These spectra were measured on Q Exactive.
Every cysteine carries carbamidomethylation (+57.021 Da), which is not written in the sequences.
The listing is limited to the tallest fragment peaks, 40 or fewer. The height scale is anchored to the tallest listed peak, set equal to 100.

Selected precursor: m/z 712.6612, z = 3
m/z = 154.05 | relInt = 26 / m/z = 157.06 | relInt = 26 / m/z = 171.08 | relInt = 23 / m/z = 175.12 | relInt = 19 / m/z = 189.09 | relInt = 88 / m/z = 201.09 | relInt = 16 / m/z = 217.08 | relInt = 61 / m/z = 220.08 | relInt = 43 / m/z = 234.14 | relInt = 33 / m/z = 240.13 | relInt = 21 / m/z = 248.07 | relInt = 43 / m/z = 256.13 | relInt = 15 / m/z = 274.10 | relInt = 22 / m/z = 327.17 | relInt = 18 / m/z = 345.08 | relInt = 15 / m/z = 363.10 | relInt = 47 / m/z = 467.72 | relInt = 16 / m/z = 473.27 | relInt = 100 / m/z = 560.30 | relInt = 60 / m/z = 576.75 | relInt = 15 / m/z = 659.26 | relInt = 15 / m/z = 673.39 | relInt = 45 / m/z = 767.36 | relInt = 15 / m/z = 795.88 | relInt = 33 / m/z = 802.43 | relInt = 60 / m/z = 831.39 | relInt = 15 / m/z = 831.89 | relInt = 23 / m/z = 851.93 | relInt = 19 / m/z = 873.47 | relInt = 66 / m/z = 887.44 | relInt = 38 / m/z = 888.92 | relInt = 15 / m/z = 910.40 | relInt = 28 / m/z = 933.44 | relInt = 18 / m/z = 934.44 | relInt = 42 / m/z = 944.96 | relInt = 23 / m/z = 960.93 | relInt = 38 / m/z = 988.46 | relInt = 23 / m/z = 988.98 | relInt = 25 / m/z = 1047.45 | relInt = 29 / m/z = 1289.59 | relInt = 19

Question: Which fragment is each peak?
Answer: 234.14 (y2 +SK), 473.27 (y5 +PAA), 560.30 (y6 +S), 673.39 (y7 +L), 802.43 (y8 +E), 873.47 (y9 +A), 851.93 (y16^2+), 887.44 (y17^2+ +A), 944.96 (y18^2+ +D), 988.46 (y19^2+ +S), 248.07 (b2 +CS), 363.10 (b3 +D), 345.08 (b3-18), 659.26 (b12-17^2+), 220.08 (a2), 201.09 (int. AE), 240.13 (int. PAA), 256.13 (int. SPA), 274.10 (int. SDA), 327.17 (int. SPAA), 988.98 (y19^2+ isotope)

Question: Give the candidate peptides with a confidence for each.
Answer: CSDAGLKENCQAELSPAASK
Est. probability: 99%

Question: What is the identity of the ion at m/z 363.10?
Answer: That's b3 at m/z 363.10, in other words the first 3 residues (CSD), charge 1+.

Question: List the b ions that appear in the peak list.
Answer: b2 and b3.

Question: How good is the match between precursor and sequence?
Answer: The theoretical m/z is 712.6614, which gives an error of -0.3 ppm.

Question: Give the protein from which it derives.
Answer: Very large A-kinase anchor protein (CRYBG3, Q68DQ2), residues 898 to 917.